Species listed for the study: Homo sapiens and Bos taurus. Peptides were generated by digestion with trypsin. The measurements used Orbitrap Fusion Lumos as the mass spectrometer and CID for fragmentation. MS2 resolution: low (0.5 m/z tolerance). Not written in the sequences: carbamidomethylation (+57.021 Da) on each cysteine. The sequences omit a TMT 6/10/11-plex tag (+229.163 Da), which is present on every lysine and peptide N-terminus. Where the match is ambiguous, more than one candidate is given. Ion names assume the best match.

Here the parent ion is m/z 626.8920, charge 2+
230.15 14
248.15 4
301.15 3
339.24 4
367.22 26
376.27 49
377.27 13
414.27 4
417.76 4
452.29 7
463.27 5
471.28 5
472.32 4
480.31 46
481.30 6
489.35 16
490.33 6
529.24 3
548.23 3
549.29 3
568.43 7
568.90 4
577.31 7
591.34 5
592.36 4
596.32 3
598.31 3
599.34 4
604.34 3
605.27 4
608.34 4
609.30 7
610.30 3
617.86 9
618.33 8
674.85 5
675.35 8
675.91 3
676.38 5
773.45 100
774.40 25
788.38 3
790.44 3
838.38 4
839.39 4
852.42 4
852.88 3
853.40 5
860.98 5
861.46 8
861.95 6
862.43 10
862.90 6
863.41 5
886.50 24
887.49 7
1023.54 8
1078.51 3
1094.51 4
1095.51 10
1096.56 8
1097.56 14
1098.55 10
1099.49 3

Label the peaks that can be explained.
a1+ = 339.24, b1+ = 367.22, y1+ = 376.27, y1+ isotope = 377.27, a2+ = 452.29, y2+ = 463.27, b2+ = 480.31, b2+ isotope = 481.30, precursor-H2O++ = 617.86, y5+ = 773.45, y5+ isotope = 774.40, b5+ = 790.44, y6+ = 886.50, y6+ isotope = 887.49

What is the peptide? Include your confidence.
HLPVNSK
Confidence: 99%

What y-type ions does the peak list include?
y1, y2, y5 and y6.

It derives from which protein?
CCAAT/enhancer-binding protein zeta (CEBPZ, Q03701, Homo sapiens), residues 791 to 797.

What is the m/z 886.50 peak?
The ion at m/z 886.50 is y6+, corresponding to the last 6 residues (LPVNSK), charge 1+.

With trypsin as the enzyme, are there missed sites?
None were missed.